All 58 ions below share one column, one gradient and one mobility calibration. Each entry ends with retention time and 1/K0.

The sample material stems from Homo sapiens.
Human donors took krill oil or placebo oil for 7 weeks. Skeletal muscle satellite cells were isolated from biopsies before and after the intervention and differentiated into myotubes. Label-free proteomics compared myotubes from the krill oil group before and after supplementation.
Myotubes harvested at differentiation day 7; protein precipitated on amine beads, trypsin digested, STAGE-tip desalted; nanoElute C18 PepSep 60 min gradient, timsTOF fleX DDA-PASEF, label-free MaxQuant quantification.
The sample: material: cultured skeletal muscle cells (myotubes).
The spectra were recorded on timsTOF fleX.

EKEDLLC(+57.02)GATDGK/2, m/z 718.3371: 13.9 min, 1/K0 0.900
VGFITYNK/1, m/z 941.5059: 20.2 min, 1/K0 1.273
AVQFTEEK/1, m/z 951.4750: 11.1 min, 1/K0 1.274
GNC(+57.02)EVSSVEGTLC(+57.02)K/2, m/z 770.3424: 19.4 min, 1/K0 0.942
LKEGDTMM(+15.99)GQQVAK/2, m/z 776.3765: 8.8 min, 1/K0 0.942
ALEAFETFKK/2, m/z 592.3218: 21.4 min, 1/K0 0.862
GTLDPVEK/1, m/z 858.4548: 12.2 min, 1/K0 1.234
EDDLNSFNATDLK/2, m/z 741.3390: 26.7 min, 1/K0 0.926
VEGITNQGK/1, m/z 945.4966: 8.0 min, 1/K0 1.266
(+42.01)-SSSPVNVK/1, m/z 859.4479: 13.9 min, 1/K0 1.231
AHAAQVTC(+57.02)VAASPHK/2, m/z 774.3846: 8.0 min, 1/K0 0.983
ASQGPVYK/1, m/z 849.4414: 7.2 min, 1/K0 1.218
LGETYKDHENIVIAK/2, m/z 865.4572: 16.1 min, 1/K0 1.032
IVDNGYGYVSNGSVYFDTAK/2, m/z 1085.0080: 31.6 min, 1/K0 1.142
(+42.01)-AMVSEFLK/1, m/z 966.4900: 48.5 min, 1/K0 1.270
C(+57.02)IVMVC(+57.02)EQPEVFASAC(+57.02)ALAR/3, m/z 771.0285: 42.7 min, 1/K0 0.943
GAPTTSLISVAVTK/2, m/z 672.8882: 29.8 min, 1/K0 0.886
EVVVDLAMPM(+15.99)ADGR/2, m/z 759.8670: 32.7 min, 1/K0 0.926
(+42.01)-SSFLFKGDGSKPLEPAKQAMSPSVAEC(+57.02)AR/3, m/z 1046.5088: 31.5 min, 1/K0 1.024
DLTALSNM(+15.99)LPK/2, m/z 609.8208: 31.5 min, 1/K0 0.863
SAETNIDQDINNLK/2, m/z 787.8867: 25.1 min, 1/K0 0.938
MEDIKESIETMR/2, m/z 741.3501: 22.1 min, 1/K0 0.949
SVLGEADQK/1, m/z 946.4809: 10.3 min, 1/K0 1.275
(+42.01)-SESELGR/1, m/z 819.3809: 12.1 min, 1/K0 1.200
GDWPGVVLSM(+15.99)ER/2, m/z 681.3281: 31.1 min, 1/K0 0.881
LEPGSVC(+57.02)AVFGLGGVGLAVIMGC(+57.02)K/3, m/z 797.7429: 60.8 min, 1/K0 0.983
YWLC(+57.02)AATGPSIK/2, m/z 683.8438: 29.5 min, 1/K0 0.894
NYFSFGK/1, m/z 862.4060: 23.5 min, 1/K0 1.224
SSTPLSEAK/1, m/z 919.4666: 8.9 min, 1/K0 1.270
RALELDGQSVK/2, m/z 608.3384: 13.1 min, 1/K0 0.859
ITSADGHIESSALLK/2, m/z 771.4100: 19.7 min, 1/K0 0.971
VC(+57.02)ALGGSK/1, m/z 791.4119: 7.8 min, 1/K0 1.182
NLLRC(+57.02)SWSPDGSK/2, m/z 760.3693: 32.9 min, 1/K0 0.972
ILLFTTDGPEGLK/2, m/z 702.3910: 38.8 min, 1/K0 0.910
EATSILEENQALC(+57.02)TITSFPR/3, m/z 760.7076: 46.4 min, 1/K0 0.904
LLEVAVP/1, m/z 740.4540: 24.1 min, 1/K0 0.884
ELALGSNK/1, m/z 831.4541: 11.3 min, 1/K0 1.211
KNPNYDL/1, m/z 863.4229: 12.0 min, 1/K0 1.237
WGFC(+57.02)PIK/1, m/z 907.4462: 27.6 min, 1/K0 1.262
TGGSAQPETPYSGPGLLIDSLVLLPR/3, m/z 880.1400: 59.7 min, 1/K0 0.969
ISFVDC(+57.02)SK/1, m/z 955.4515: 17.0 min, 1/K0 1.270
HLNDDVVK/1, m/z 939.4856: 8.2 min, 1/K0 1.274
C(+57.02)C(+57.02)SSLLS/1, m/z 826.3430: 18.2 min, 1/K0 1.191
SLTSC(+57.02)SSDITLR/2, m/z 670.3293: 20.9 min, 1/K0 0.893
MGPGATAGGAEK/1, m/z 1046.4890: 7.8 min, 1/K0 1.275
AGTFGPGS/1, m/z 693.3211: 13.0 min, 1/K0 1.082
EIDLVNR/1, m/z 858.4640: 17.2 min, 1/K0 1.217
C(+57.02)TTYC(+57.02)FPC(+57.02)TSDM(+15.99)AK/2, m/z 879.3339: 19.7 min, 1/K0 0.981
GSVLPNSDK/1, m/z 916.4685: 10.0 min, 1/K0 1.264
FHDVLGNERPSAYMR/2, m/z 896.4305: 21.3 min, 1/K0 1.006
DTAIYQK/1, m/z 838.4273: 9.3 min, 1/K0 1.217
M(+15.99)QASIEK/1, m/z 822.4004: 2.5 min, 1/K0 1.200
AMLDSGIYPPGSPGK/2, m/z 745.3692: 27.0 min, 1/K0 0.922
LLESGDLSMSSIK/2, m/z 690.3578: 29.3 min, 1/K0 0.908
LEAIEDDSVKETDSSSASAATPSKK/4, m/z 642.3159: 14.1 min, 1/K0 0.859
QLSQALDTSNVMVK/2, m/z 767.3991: 25.8 min, 1/K0 0.949
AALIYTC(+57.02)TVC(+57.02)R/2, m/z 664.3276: 22.2 min, 1/K0 0.886
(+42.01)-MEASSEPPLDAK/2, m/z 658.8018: 25.8 min, 1/K0 0.894